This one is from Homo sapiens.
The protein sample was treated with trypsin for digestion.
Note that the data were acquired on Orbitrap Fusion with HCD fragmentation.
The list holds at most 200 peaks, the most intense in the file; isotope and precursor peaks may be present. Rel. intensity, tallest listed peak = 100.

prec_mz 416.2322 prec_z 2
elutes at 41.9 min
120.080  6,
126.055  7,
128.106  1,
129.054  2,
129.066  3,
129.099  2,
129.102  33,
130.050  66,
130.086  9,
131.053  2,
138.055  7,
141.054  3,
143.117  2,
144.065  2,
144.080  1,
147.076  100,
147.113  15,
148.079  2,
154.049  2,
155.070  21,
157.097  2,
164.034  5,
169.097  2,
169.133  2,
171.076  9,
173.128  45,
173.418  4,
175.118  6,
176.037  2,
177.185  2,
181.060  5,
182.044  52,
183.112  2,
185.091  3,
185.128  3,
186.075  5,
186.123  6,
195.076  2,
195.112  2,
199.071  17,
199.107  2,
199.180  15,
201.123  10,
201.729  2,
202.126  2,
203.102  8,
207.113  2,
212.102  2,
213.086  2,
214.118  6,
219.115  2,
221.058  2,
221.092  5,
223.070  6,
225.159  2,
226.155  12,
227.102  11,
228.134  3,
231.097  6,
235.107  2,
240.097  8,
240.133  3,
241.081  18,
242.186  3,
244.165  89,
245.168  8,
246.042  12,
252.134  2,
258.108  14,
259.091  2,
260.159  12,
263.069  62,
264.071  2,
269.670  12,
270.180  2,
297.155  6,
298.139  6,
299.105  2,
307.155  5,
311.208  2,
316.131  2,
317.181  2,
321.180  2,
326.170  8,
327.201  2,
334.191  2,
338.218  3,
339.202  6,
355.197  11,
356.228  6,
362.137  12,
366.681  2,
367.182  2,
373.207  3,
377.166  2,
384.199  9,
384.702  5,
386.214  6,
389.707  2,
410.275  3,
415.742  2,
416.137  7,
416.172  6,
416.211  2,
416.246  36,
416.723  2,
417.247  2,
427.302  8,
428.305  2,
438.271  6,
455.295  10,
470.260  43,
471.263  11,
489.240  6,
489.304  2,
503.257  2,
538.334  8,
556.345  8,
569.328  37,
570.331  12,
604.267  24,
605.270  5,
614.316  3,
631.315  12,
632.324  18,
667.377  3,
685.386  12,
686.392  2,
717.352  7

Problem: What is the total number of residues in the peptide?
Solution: Number of residues: 7.

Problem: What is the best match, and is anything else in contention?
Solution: KLNVTEQ
ID confidence: 0.90

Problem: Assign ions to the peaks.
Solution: 147.076 is y1 +Q, 377.166 is y3 +TE, 242.186 is b2 +KL, 356.228 is b3 +N, 455.295 is b4 +V, 556.345 is b5 +T, 685.386 is b6 +E, 129.066 is y1-H2O, 130.050 is y1-NH3, 258.108 is y2-H2O, 259.091 is y2-NH3, 225.159 is b2-NH3, 338.218 is b3-H2O, 339.202 is b3-NH3, 438.271 is b4-NH3, 538.334 is b5-H2O, 269.670 is b5-H2O^2, 667.377 is b6-H2O, 334.191 is b6-H2O^2, 427.302 is a4, 327.201 is int LNV, 131.053 is y1-NH3 isotope, 148.079 is y1 isotope, 428.305 is a4 isotope, 686.392 is b6 isotope